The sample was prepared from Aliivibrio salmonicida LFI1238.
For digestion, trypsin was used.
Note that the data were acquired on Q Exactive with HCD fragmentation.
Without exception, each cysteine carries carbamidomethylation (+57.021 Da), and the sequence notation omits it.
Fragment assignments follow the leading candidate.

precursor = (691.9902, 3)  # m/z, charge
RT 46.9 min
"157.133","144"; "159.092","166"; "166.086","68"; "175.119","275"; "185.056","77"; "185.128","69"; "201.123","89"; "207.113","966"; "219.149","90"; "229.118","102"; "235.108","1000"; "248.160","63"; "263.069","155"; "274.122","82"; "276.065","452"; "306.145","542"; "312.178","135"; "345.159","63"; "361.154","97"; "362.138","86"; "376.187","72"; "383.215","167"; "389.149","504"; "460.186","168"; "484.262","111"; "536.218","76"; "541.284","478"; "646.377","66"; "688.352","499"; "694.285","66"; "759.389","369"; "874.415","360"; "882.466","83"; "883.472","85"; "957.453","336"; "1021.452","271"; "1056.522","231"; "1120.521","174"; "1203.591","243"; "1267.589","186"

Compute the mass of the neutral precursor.
The m/z less the proton mass (1.00728), all multiplied by 3, is 2072.949 Da.

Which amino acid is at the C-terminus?
Arginine, i.e. R.

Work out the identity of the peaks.
235.108: b2, 207.113: a2, 306.145: b3, 389.149: internal LCD, 688.352: y6, 541.284: y5, 276.065: internal CD, 759.389: y7, 874.415: y8, 957.453: y9-CH4SO, 175.119: y1, 1021.452: y9, 1203.591: y11-CH4SO, 1056.522: y10-CH4SO, 1267.589: y11, 1120.521: y10, 460.186: internal ALCD, 383.215: y3, 263.069: internal M[Oxidation]D, 157.133: internal AL-CO, 312.178: y2, 484.262: y4, 229.118: internal DI, 201.123: internal DI-CO, 362.138: internal VM[Oxidation]D, 274.122: internal LC, 536.218: internal CDIF, 376.187: internal DIF, 185.128: internal AL, 694.285: b6, 345.159: internal ALC

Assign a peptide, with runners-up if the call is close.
{"YAALCDIFVM[Oxidation]DAFGTAHR": "almost certain"}

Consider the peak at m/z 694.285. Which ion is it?
At m/z 694.285 the ion is b6, which denotes the first 6 residues (YAALCD), charge 1+.

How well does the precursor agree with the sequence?
The calculated m/z equals 691.9889; accordingly, the error equals +1.9 ppm.

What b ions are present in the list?
b2, b3 and b6.

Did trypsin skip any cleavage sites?
Missed sites: 0.